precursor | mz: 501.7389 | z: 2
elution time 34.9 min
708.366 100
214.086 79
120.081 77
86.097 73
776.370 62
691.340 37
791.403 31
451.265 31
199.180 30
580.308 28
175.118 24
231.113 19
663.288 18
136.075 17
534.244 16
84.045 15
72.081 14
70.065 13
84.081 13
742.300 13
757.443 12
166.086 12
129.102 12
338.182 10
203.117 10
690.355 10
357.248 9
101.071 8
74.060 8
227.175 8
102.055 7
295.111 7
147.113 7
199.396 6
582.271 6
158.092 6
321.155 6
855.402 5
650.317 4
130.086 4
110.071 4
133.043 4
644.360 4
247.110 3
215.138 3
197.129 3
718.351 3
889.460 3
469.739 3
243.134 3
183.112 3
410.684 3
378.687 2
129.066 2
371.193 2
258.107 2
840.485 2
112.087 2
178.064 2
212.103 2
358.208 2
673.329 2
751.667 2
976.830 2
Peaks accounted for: 175.12 (y1 +R), 338.18 (y2 +Y), 451.27 (y3 +L), 580.31 (y4 +E), 708.37 (y5 +Q), 855.40 (y6 +M[+15.9949]), 295.11 (b2 +FM[+15.9949]), 158.09 (y1-NH3), 321.16 (y2-NH3), 690.36 (y5-H2O), 691.34 (y5-NH3), 791.40 (y6-CH4SO), 231.11 (b2-CH4SO), 469.74 (precursor-CH4SO^2), 215.14 (internal-EL-CO), 243.13 (internal-EL), 258.11 (internal-QE), 371.19 (internal-QEL), 84.05 (imm E-H2O), 86.10 (imm L/I), 101.07 (imm Q), 102.06 (imm E), 112.09 (imm R-NH3), 120.08 (imm F), 136.08 (imm Y)
Candidate peptides:
- FM[+15.9949]QELYR 99%
Elemental formula: C45H67N11O13S
Error: -0.8 ppm
Observed mass: 1001.463 Da
Order not fixed by the main ion series: none
Another precursor seems to contribute: TKQYEIC[+57.0215]C[+57.0215]QFK (3+, m/z 502.23): 147.11 (y1), 358.21 (b3), 582.27 (y4), 650.32 (b5), 742.30 (y5)

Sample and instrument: Origin (species): Schistosoma mansoni. The sample: material: esophageal fragment of adult worm; time: adult, 45 days after mouse infection. For digestion, trypsin was used. The instrument was Q Exactive HF.